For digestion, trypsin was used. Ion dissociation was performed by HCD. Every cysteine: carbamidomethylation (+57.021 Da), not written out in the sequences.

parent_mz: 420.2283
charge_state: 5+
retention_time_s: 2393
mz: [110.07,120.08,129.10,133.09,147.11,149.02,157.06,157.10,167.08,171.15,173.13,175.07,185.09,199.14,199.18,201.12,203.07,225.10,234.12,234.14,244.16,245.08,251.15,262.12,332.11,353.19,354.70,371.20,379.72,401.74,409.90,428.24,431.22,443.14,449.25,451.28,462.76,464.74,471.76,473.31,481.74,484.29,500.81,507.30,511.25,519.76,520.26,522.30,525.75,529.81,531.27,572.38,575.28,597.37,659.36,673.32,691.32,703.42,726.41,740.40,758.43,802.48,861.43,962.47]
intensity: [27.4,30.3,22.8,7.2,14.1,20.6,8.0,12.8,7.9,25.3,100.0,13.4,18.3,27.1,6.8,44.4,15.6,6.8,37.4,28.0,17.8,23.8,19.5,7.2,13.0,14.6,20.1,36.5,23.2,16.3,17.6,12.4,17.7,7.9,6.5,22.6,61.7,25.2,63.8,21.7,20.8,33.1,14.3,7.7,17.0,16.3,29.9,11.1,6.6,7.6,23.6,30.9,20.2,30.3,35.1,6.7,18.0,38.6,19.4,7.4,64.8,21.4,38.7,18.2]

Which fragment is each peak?
147.11 -> y1 +K; 234.14 -> y2 +S; 371.20 -> y3 +H; 484.29 -> y4 +L; 597.37 -> y5 +L; 726.41 -> y6 +E; 464.74 -> y8(2+) +SD; 522.30 -> b5; 659.36 -> b6 +H; 758.43 -> b7 +V; 379.72 -> b7(2+); 428.24 -> b8(2+) +P; 471.76 -> b9(2+) +S; 129.10 -> y1-H2O; 353.19 -> y3-H2O; 354.70 -> y6-H2O(2+); 519.76 -> y9-H2O(2+); 520.26 -> y9-NH3(2+); 462.76 -> b9-H2O(2+); 244.16 -> a3; 157.10 -> int. PS-CO; 167.08 -> int. PS-H2O; 173.13 -> int. SL-CO; 175.07 -> int. SD-CO; 185.09 -> int. PS; 201.12 -> int. SL; 203.07 -> int. SD; 225.10 -> int. HS; 245.08 -> int. DE; 251.15 -> int. LH; 332.11 -> int. SDE; 110.07 -> imm H

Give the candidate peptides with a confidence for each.
ASLHLHVPSVQSDELLHSK, 99%

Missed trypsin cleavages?
Zero missed sites.

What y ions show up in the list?
y1, y2, y3, y4, y5, y6 and y8.

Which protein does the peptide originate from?
Mediator of RNA polymerase II transcription subunit 13 (MED13, Q9UHV7), residues 2098 to 2116.